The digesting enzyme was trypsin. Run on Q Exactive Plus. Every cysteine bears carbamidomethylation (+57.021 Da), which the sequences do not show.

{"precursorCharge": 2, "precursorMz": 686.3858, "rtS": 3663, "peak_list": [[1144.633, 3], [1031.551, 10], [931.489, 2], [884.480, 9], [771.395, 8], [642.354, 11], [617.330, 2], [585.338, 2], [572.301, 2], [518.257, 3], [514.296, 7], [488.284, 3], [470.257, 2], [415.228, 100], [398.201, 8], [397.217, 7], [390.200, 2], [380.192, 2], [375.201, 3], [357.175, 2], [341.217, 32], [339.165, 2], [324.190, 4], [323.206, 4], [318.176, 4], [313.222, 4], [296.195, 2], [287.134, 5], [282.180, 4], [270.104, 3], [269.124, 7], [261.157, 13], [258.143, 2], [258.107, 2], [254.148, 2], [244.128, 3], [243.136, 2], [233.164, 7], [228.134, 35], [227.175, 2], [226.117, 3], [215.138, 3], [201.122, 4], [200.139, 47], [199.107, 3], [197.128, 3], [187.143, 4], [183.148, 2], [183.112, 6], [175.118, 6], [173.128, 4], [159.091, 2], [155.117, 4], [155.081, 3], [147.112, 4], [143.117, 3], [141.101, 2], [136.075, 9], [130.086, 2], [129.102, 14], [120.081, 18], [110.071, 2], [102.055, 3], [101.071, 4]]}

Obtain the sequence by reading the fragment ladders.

Neutral mass 1370.757 Da (precursor m/z 686.3858, 2+).

y series, read from the C-terminus, beginning at water plus a proton (19.018):
y1 147.112: +128.094 = K
y2 261.157: +114.045 = N
y3 318.176: +57.019 = G
y4 415.228: +97.052 = P
y5 514.296: +99.068 = V
y6 585.338: +71.042 = A
y7 642.354: +57.016 = G
y8 771.395: +129.041 = E
y9 884.480: +113.085 = L/I
y10 1031.551: +147.071 = F
y11 1144.633: +113.082 = L/I
From the end of the y ladder to the whole peptide (MH+): 227.13 = a gap that could be A + R, or L/I + N, or Q + V

b ions in order from the N-terminus, measured from a proton (1.007):
b2 228.134: +227.127 = a gap that could be A + R, or L/I + N, or Q + V
b3 341.217: +113.083 = L/I
b4 488.284: +147.067 = F

These steps get as far as [227.127]LFLEGAVPGNK, leaving the gaps open. L is written for L/I.

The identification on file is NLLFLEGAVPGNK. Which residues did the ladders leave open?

The gap of 227.127 is NL, calculated 227.127.
Its calculated mass is 1370.756 Da, and the precursor gives 1370.757.

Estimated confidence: 99%
Interpreted peaks: 102.055 [immonium E] | 120.081 [immonium F] | 129.102 [y1-H2O] | 130.086 [y1-NH3] | 147.112 [y1] | 155.081 [int. PG] | 197.128 [int. VP] | 200.139 [a2] | 227.175 [int. LL] | 228.134 [b2] | 244.128 [y2-NH3] | 254.148 [int. VPG] | 258.107 [int. EGA] | 261.157 [y2] | 269.124 [int. PGN] | 313.222 [a3] | 318.176 [y3] | 323.206 [b3-H2O] | 324.190 [b3-NH3] | 341.217 [b3] | 357.175 [int. EGAV] | 390.200 [int. FLE] | 397.217 [y4-H2O] | 398.201 [y4-NH3] | 415.228 [y4] | 488.284 [b4] | 514.296 [y5] | 585.338 [y6] | 642.354 [y7] | 771.395 [y8] | 884.480 [y9] | 1031.551 [y10] | 1144.633 [y11]